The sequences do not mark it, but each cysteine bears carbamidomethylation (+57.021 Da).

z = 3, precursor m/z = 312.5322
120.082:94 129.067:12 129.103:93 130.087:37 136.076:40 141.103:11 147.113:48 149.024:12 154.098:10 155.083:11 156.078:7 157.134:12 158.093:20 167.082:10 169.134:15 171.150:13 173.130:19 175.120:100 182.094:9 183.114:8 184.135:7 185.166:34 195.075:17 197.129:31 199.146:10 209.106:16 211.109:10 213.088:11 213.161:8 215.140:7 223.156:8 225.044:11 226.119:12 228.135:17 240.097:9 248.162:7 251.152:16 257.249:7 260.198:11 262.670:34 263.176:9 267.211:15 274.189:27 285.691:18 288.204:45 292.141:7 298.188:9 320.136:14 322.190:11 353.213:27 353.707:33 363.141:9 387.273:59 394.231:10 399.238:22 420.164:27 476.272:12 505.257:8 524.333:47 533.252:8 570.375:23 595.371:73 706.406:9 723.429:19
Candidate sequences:
1) IVQAHLVR: 0.99
Elemental formula: C42H74N14O10
Calculated monoisotopic mass: 934.5712 Da
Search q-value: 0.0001
Precursor neutral mass: 934.575 Da
Fragment ions: {"158.093": "y1-NH3", "175.120": "y1", "185.166": "a2", "213.161": "b2", "262.670": "y4²⁺", "274.189": "y2", "298.188": "y5²⁺", "322.190": "internal AHL", "353.707": "y6-NH3²⁺", "387.273": "y3", "524.333": "y4", "595.371": "y5", "706.406": "y6-NH3", "723.429": "y6"}

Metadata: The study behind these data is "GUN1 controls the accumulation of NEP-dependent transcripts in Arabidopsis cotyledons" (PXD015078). The specimen is from Arabidopsis thaliana. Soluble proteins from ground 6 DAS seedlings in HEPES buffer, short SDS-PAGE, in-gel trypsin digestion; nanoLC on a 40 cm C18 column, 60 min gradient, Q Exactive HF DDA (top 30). Sample conditions: strain: Col-0; genotype: wild type; material: seedlings (cotyledons); treatment: lincomycin; time: 6 days after sowing; extract: soluble protein fraction. Proteolysis was carried out with trypsin.